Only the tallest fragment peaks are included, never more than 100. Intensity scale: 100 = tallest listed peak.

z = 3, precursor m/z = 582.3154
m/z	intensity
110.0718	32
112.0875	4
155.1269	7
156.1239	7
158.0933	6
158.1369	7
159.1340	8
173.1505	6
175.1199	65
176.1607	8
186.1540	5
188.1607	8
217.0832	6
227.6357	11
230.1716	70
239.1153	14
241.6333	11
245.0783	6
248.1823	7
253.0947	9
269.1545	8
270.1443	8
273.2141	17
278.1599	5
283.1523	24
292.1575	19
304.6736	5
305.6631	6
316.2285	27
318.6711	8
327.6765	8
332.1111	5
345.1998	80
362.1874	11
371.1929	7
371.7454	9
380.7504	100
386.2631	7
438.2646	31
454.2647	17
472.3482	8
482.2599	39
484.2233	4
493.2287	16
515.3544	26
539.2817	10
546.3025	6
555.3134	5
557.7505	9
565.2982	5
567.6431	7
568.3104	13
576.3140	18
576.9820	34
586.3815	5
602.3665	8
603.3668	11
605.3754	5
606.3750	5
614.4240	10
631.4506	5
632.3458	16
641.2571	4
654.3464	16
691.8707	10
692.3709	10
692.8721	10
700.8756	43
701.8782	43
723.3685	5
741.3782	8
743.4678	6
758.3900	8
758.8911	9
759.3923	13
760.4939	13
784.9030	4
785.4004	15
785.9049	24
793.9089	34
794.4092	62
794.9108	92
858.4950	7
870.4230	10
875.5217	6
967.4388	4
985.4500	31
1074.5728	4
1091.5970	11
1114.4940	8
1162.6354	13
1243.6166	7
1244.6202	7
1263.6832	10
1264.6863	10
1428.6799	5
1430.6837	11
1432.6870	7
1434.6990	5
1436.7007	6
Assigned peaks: 110.07 (immonium H), 112.09 (immonium R-NH3), 158.09 (y1-NH3+), 175.12 (y1+), 217.08 (internal SE), 230.17 (tag ion), 239.12 (internal HT), 241.63 (b2++), 245.08 (internal ED), 283.15 (b3-H2O++), 292.16 (b3++), 316.23 (y3++), 318.67 (b4-H2O++), 327.68 (b4++), 332.11 (internal SED), 345.20 (b1+), 362.19 (b5-H2O++), 371.19 (b5++), 371.75 (y4-H2O++), 380.75 (y4++), 438.26 (y5++), 454.26 (a2+), 482.26 (b2+), 484.22 (b7-H2O++), 493.23 (b7++), 515.35 (y2-NH3+), 546.30 (y7++), 555.31 (a3+), 557.75 (b8++), 565.30 (b3-H2O+), 576.31 (parent-H2O+++), 586.38 (internal EVK[TMT6plex]), 614.42 (y3-NH3+), 631.45 (y3+), 632.35 (y9++), 654.35 (b4+), 691.87 (y10-H2O++), 692.37 (y10-H2O++ M+1), 692.87 (y10-H2O++ M+2), 700.88 (y10++), 723.37 (b5-H2O+), 741.38 (b5+), 743.47 (y4-NH3+), 760.49 (y4+), 858.50 (y5-NH3+), 870.42 (b6+), 875.52 (y5+), 967.44 (b7-H2O+), 985.45 (b7+), 1074.57 (y7-NH3+), 1091.60 (y7+), 1114.49 (b8+), 1162.64 (y8+), 1263.68 (y9+), 1264.69 (y9+ M+1)
Top candidate: [TMT6plex]-DHTASEDEVK[TMT6plex]R, probability 0.99
Chemical formula: C67[13C]8H123N19[15N]2O26
Monoisotopic mass: 1743.9157 Da
Error: +5.0 ppm
Share of listed intensity explained: 62%
Cleavages seen: 9 of 10
Observed mass: 1743.924 Da
Residues the ladder does not order: V9-K10

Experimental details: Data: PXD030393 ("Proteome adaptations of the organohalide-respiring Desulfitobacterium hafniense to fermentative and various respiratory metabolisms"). The sample comes from Desulfitobacterium hafniense DCB-2. Sample details: strain: DCB-2; material: cells; extract: OFF-Gel peptide fraction; fraction: 03. The digest was prepared with trypsin. The spectra come from Orbitrap Fusion Lumos, and fragmentation was by HCD.